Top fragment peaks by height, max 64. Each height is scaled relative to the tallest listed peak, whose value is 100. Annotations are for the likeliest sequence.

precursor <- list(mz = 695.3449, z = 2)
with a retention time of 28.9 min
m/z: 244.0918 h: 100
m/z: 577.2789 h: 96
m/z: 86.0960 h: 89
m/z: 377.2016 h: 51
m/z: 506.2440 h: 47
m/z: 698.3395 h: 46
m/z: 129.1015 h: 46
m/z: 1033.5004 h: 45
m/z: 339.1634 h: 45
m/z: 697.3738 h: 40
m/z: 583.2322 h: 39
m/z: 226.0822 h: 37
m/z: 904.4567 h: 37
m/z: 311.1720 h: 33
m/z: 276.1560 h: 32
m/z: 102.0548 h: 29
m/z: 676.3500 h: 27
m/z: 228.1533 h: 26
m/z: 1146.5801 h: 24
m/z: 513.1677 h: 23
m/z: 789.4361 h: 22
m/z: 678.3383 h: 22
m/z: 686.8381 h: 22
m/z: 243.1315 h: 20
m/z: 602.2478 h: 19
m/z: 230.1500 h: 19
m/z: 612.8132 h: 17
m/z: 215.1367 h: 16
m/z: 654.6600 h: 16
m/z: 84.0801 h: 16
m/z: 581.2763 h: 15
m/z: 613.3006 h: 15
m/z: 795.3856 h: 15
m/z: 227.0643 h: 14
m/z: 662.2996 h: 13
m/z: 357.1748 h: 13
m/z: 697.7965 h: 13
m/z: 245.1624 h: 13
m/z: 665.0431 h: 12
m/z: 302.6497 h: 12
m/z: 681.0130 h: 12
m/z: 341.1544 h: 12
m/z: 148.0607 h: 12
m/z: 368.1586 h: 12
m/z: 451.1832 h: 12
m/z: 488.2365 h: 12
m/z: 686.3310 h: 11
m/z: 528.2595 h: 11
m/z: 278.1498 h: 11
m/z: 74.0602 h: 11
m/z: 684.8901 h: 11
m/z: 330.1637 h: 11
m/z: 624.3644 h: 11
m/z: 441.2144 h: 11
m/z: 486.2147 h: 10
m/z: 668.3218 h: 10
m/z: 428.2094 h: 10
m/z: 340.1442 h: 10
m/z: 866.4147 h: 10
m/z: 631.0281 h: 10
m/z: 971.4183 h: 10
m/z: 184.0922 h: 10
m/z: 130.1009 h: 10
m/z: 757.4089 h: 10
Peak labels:
m/z 74.06: Imm-T
m/z 84.08: Imm-K-17
m/z 86.10: Imm-L/I
m/z 102.05: a1
m/z 148.06: y1
m/z 215.14: LE-28 internal
m/z 226.08: b2-18
m/z 227.06: b2-17
m/z 230.15: TK internal
m/z 243.13: LE internal
m/z 244.09: b2
m/z 276.16: y2
m/z 330.16: y6-17(2+)
m/z 339.16: b3-18
m/z 340.14: b3-17
m/z 357.17: b3
m/z 377.20: y3
m/z 486.21: b4
m/z 488.24: y4-18
m/z 506.24: y4
m/z 577.28: y5
m/z 583.23: b5-18
m/z 612.81: b11-18(2+)
m/z 613.30: b11-17(2+)
m/z 676.35: y6
m/z 686.33: precursor-18(2+)
m/z 789.44: y7
m/z 795.39: b7-18
m/z 866.41: b8-18
m/z 904.46: y8
m/z 1033.50: y9
m/z 1146.58: y10
Plausible peptides:
* ENLEDIVAETKE [probable, 90%]
Modifications: none
Formula: C58H96N14O25
Share of listed intensity explained: 64%
Backbone bonds with an ion: 10 of 11
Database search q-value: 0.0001
Taxon: Methylotuvimicrobium alcaliphilum
Order not shown by the fragments: E1-N2

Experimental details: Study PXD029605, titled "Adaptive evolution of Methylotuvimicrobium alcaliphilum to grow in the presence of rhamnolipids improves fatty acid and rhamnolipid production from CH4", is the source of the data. Taxonomy: Methylotuvimicrobium alcaliphilum 20Z. The study asks how a Methylotuvimicrobium alcaliphilum strain adapted by laboratory evolution to tolerate rhamnolipids differs from its parent when grown on methane without rhamnolipids. The wild-type and adapted (DASS) strains were grown in triplicate in Pi medium under methane–air, and cells were harvested at 24 and 48 h for whole-proteome analysis. Proteomic results were combined with metabolite and fatty acid measurements. The sample: material: cells; medium: Pi medium with methane. Proteins were proteolysed with trypsin. MS/MS acquired on 6550 iFunnel Q-TOF LC/MS.